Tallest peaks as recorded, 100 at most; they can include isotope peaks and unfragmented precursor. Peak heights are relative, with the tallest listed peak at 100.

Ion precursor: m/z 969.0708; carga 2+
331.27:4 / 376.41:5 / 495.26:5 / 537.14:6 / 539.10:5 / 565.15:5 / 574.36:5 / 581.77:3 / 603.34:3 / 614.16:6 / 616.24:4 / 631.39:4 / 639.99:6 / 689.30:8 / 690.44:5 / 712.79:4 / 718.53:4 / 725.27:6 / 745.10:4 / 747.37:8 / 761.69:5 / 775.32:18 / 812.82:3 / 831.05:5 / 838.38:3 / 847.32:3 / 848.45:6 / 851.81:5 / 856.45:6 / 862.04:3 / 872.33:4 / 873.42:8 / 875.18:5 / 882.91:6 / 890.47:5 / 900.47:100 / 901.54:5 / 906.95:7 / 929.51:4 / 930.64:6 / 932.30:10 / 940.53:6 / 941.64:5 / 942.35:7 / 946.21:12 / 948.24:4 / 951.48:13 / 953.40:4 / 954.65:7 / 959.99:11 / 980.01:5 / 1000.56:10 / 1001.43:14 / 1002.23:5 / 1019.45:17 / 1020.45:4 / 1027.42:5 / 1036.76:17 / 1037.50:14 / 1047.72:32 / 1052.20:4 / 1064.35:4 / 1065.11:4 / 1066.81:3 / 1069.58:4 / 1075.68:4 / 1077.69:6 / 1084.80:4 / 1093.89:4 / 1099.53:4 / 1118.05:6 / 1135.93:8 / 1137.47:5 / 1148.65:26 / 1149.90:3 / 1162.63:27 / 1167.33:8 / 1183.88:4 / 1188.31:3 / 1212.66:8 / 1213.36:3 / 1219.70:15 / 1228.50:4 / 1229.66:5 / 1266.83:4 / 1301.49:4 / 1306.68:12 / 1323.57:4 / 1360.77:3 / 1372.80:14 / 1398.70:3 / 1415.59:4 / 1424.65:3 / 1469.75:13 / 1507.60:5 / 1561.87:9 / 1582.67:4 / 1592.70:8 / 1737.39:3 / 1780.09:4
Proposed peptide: QILLYSATFPLSVQK[TMT6plex]
Confidence: 99%
Elemental formula: C89[13C]4H150N19[15N]O24
Calculated monoisotopic mass: 1936.1236 Da
Mass error: +1.8 ppm
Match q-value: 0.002
From protein: Probable ATP-dependent RNA helicase DDX6 (DDX6, P26196)
Protein positions: 272-286
Protein's organism: Homo sapiens
Precursor neutral mass: 1936.127 Da
Stretches of unproven order: Q1-I2, P10-Q14
Labelled peaks: y6 (900.47) | y7 (1047.72) | y8 (1148.65) | y9 (1219.70) | y10 (1306.68) | y11 (1469.75) | y13(2+) (848.45) | b5 (631.39) | b8 (890.47) | b9 (1037.50) | b14 (1561.87) | b8-NH3 (873.42) | b9-H2O (1019.45) | b11-H2O (1229.66) | prec-H2O(2+) (959.99) | y6 13C (901.54)

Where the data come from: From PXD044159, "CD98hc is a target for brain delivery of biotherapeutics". The sample was obtained from Homo sapiens. Proteins were proteolysed with trypsin. Note that the data were acquired on Orbitrap Fusion with CID fragmentation. Expect fragment mass errors of up to 0.5 m/z.